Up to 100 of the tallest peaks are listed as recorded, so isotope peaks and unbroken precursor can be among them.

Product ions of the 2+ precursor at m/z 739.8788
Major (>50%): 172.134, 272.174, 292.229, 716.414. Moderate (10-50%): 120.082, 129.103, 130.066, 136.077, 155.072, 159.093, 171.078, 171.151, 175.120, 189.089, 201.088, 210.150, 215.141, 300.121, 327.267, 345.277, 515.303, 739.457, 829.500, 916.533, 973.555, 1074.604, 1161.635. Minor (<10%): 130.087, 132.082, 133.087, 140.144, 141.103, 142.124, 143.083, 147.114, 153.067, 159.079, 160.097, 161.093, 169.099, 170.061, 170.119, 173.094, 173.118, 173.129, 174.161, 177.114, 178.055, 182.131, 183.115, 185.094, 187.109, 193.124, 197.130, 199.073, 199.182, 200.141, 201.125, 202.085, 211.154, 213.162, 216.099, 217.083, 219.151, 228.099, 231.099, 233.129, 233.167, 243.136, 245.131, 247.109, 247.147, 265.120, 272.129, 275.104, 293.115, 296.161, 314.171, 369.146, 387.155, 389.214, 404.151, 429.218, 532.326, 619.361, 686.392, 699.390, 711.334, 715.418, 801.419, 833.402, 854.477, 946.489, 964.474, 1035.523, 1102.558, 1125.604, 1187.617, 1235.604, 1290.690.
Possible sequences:
  TSESTGSLPSPFLR: almost certain, 99%
Modifications: none | Molecular formula: C64H103N17O23 | Theoretical neutral mass: 1477.7413 Da | Explained intensity: 33% | Backbone bonds with an ion: 10 of 13 | Source protein: Proteasome assembly chaperone 1 (PSMG1, O95456) | Position in protein: 177-190 | Organism: Homo sapiens | Stretches of unproven order: T1-S2, P11-L13
Annotation: 120.08 imm F; 161.09 a2; 171.08 b2-H2O; 175.12 y1; 189.09 b2; 300.12 b3-H2O; 387.16 b4-H2O; 429.22 internal PSPF; 515.30 y4-NH3; 532.33 y4; 619.36 y5; 699.39 y6-NH3; 716.41 y6; 829.50 y7; 916.53 y8; 973.56 y9; 1074.60 y10; 1161.64 y11; 1290.69 y12

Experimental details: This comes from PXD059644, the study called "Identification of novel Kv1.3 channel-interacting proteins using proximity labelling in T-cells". organism=Homo sapiens. The protease here was trypsin. Mass spectrometer used: Q Exactive. Peaks come from MaxQuant's processed lists, in which most multiply charged fragments are given as 1+.